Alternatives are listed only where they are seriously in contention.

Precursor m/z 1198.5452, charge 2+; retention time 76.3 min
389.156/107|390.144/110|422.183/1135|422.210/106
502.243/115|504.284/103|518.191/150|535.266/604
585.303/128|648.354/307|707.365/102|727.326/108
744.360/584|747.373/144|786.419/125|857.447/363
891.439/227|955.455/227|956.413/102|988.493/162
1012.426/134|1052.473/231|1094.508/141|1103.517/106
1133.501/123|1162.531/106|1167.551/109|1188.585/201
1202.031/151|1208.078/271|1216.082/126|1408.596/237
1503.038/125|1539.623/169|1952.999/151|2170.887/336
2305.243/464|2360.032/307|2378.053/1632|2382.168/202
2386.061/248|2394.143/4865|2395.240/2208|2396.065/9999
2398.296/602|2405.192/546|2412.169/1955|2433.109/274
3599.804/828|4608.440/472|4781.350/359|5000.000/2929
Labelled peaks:
422.183	y3
535.266	y4
648.354	y5
891.439	y7
1408.596	y11
1539.623	y12
744.360	b6
857.447	b7
988.493	b8
1103.517	b9
1012.426	y16-NH3++
1133.501	y18-NH3++
727.326	b6-NH3
2396.065	precursor
Best hit: LIEMQELMDNQC[Carbamidomethyl]NELISC[Carbamidomethyl]R (confidence 0.90)
PTMs: carbamidomethylation on C12 and carbamidomethylation on C18; Explained intensity: 40%; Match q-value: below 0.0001; Measured neutral mass: 2395.076 Da

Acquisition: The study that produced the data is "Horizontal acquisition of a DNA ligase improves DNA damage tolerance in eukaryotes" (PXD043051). Sample: Adineta vaga. Experimental condition: material: whole animal soluble protein extract. Digestion enzyme: trypsin. Acquisition was done on timsTOF Pro.